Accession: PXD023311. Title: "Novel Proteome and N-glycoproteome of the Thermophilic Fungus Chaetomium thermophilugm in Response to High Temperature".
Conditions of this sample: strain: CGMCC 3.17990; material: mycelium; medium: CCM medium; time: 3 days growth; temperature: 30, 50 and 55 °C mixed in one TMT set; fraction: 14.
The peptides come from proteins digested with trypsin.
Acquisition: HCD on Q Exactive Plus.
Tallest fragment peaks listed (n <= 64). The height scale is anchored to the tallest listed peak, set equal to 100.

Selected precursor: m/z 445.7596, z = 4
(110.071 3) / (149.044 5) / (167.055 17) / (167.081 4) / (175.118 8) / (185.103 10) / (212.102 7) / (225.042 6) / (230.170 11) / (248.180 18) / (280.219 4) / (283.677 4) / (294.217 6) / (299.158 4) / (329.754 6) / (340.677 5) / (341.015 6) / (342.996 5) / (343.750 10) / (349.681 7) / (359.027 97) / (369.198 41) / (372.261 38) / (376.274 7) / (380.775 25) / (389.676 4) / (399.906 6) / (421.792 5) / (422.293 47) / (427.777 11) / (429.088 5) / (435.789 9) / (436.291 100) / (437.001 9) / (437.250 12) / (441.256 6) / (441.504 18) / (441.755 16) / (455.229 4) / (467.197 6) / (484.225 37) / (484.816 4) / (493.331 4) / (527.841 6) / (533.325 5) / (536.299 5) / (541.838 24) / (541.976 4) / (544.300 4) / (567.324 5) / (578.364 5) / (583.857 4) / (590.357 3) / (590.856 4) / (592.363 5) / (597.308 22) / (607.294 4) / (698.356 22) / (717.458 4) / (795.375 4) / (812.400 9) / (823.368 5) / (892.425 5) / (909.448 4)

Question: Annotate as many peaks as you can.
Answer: 175.118: y1 | 369.198: y2 | 185.103: y2 2+ | 484.225: y3 | 597.308: y4 | 299.158: y4 2+ | 698.356: y5 | 349.681: y5 2+ | 812.400: y6 | 909.448: y7 | 455.229: y7 2+ | 294.217: b1 2+ | 343.750: b2 2+ | 372.261: b3 2+ | 436.291: b4 2+ | 484.816: b5 2+ | 541.838: b6 2+ | 592.363: b7 2+ | 467.197: y3-NH3 | 340.677: y5-H2O 2+ | 795.375: y6-NH3 | 892.425: y7-NH3 | 427.777: b4-NH3 2+ | 533.325: b6-NH3 2+ | 441.256: precursor-H2O 4+ | 441.504: precursor-NH3 4+ | 212.102: PN internal | 110.071: immonium H | 230.170: intact tag | 441.755: precursor-NH3 4+ 13C

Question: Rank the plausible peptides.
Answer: {"(tmt)-K(tmt)VGQPNTIDH(cam)R": 0.90}

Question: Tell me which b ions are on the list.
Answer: b1, b2, b3, b4, b5, b6 and b7.

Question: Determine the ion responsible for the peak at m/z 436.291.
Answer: m/z 436.291 is assigned as b4 2+, that is, the first 4 residues (KVGQ), charge 2+.